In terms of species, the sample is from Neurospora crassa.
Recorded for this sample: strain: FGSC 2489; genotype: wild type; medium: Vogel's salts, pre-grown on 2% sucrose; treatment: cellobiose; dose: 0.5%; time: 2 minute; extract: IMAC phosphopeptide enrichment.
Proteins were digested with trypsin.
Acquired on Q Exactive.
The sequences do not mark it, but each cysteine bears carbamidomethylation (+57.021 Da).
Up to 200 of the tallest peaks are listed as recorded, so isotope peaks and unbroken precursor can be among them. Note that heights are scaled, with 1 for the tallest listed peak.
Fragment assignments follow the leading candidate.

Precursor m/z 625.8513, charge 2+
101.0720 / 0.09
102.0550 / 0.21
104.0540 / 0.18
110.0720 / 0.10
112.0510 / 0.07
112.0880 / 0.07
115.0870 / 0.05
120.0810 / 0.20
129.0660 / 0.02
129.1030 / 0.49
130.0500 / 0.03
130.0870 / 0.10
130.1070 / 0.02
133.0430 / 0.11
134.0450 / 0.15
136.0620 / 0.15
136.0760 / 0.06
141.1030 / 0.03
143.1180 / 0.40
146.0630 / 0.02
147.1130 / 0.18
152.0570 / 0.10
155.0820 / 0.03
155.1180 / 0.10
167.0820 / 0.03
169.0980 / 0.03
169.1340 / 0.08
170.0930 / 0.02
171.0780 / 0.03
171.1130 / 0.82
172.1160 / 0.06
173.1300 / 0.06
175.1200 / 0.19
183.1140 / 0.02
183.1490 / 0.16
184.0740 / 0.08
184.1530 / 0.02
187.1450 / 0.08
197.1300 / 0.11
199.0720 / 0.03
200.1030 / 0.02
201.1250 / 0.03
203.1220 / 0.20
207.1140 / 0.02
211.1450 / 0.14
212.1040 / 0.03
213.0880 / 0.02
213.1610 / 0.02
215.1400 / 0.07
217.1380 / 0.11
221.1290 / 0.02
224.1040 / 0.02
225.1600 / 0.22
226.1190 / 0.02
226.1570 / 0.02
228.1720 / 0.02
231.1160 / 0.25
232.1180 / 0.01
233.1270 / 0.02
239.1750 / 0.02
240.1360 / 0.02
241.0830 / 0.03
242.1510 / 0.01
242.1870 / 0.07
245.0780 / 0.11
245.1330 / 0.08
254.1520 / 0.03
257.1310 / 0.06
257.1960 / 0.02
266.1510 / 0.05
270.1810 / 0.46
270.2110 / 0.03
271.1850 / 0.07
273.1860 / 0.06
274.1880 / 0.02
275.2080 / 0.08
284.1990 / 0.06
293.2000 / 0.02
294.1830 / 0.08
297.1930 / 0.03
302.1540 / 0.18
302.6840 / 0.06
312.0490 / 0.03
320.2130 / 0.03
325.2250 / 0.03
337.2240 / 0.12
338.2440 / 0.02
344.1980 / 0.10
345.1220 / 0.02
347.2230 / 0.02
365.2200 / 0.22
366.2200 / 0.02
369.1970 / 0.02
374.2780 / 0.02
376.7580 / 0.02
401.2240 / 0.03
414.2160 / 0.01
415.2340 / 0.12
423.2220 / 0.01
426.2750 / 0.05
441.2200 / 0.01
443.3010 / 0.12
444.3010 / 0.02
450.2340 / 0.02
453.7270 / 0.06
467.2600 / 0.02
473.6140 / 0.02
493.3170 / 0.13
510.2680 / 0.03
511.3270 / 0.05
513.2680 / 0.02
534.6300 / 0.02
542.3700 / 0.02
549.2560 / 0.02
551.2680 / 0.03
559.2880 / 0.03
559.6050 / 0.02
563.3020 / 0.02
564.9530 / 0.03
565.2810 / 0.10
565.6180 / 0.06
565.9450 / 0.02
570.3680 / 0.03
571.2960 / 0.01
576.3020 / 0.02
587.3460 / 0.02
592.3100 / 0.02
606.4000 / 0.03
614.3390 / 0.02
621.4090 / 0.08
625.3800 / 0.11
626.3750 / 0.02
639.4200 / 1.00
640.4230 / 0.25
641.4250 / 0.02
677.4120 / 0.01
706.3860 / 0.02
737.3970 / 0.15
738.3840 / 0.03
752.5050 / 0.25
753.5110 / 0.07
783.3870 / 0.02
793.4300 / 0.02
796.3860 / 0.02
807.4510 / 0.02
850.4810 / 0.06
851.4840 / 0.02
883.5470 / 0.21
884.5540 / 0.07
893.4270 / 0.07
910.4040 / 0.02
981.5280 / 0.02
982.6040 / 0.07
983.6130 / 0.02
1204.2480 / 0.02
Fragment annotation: 639.4200: y6-H3PO4; 171.1130: b2; 129.1030: y1-H2O; 270.1810: b3; 143.1180: a2; 640.4230: y6-H3PO4+i; 752.5050: y7-H3PO4; 883.5470: y8-H3PO4; 147.1130: y1; 302.1540: AVM internal; 104.0540: M immonium; 737.3970: y6; 443.3010: y4-H3PO4; 130.0870: y1-NH3; 344.1980: VML internal; 275.2080: y2; 753.5110: y7-H3PO4+i; 982.6040: y9-H3PO4; 271.1850: b3+i; 242.1870: a3; 884.5540: y8-H3PO4+i; 850.4810: y7; 172.1160: b2+i; 320.2130: y6-H3PO4²⁺; 401.2240: b4; 130.1070: y1-H2O+i; 981.5280: y8; 983.6130: y9-H3PO4+i; 851.4840: y7+i; 641.4250: y6-H3PO4+2i; 444.3010: y4-H3PO4+i; 542.3700: y5-H3PO4; 257.1960: y2-H2O; 374.2780: y3; 376.7580: y7-H3PO4²⁺
Shortlist:
1. VAVMLPVS[Phospho]VKK [99%]
Modifications: phosphorylation on S8 | Error: +0.9 ppm | Explained intensity: 46% | Bond coverage: 7 of 10 | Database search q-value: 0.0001 | From protein: CDP-2-and HDA-1 associating protein (chap, Q1K551) | Measured neutral mass: 1249.688 Da | Order taken from the database: V1-A2, P6-S8